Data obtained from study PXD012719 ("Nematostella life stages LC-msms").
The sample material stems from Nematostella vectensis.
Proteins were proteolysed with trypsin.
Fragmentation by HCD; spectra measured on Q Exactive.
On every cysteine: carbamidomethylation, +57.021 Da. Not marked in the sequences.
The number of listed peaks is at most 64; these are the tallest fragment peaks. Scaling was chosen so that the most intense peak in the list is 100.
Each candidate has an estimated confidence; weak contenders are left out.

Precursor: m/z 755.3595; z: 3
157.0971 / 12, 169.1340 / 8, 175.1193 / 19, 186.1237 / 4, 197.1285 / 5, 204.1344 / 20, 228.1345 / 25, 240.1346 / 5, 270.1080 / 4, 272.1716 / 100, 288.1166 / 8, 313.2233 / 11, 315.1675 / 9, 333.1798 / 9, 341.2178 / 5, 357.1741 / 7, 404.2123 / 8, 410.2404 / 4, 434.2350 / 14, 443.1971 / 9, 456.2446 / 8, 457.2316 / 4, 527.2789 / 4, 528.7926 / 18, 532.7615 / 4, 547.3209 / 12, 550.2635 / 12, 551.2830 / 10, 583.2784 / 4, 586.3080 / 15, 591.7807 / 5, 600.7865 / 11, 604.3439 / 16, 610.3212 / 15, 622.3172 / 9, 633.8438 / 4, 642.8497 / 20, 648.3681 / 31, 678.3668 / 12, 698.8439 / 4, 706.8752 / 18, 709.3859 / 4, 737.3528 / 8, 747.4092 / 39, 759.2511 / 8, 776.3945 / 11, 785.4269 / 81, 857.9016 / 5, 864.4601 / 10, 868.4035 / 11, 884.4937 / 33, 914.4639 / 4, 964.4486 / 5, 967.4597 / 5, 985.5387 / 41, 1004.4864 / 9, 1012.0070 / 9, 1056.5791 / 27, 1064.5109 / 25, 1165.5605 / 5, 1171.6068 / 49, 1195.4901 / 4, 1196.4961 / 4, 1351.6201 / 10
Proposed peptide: KEGNAIYHGETPVMDAFAEGK
How sure: secure
Modified residues: none; Molecular formula: C99H150N26O33S; Calculated mass: 2263.0579 Da; Share of listed intensity explained: 20%; Backbone bonds with an ion: 13 of 20; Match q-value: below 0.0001; Taxon: Nematostella vectensis; Measured neutral mass: 2263.057 Da
Annotated peaks: 1064.5109: y10, 204.1344: y2, 550.2635: b10++, 776.3945: b7, 600.7865: b11++, 1351.6201: y13, 551.2830: y5, 443.1971: internal PVMD, 622.3172: y6, 315.1675: b3, 333.1798: y3, 737.3528: y7, 404.2123: y4, 591.7807: b11-H2O++, 240.1346: b2-H2O, 967.4597: y9, 1165.5605: y11, 583.2784: y11++, 532.7615: y10++, 457.2316: b8++, 186.1237: y2-H2O, 698.8439: b13++